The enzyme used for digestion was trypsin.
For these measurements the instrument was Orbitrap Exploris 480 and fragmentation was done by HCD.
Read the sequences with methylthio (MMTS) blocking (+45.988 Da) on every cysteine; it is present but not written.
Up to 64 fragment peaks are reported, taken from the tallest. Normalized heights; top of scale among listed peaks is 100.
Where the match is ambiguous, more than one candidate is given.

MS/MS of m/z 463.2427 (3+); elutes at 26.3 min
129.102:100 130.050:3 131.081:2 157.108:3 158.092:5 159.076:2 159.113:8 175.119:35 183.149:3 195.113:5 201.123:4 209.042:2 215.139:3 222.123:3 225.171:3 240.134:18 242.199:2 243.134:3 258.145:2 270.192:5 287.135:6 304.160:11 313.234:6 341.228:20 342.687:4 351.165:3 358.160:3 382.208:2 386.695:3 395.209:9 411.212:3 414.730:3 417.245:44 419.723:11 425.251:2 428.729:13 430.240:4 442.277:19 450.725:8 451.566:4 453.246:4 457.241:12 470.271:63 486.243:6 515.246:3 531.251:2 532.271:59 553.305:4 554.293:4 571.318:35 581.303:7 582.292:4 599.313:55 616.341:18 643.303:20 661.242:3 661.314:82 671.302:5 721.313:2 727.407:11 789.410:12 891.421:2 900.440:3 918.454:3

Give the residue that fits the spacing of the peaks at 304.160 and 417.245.
The observed gap, 113.085, agrees with the residue mass of leucine or isoleucine (L/I), 113.084.

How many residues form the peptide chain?
Number of residues: 11.

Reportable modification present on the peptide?
Nope.

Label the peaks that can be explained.
157.108 y_1-H2O | 158.092 y_1-NH3 | 175.119 y_1 | 215.139 int. LE-CO | 240.134 int. EK-H2O | 242.199 a_2 | 243.134 int. LE | 258.145 int. EK | 270.192 b_2 | 287.135 y_2-NH3 | 304.160 y_2 | 313.234 a_3 | 341.228 b_3 | 358.160 int. EDL | 386.695 y_6-NH3 2+ | 395.209 y_6 2+ | 411.212 y_10 3+ | 417.245 y_3 | 419.723 b_7-H2O 2+ | 428.729 b_7 2+ | 442.277 a_4 | 450.725 y_7-H2O 2+ | 453.246 b_4-NH3 | 457.241 precursor-H2O 3+ | 470.271 b_4 | 486.243 b_8 2+ | 515.246 y_4-NH3 | 532.271 y_4 | 571.318 a_5 | 581.303 b_5-H2O | 582.292 b_5-NH3 | 599.313 b_5 | 643.303 y_5-H2O | 661.314 y_5 | 727.407 b_6 | 789.410 y_6 | 900.440 y_7-H2O | 918.454 y_7

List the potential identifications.
RLAEEKEDLER
Estimated confidence: very strong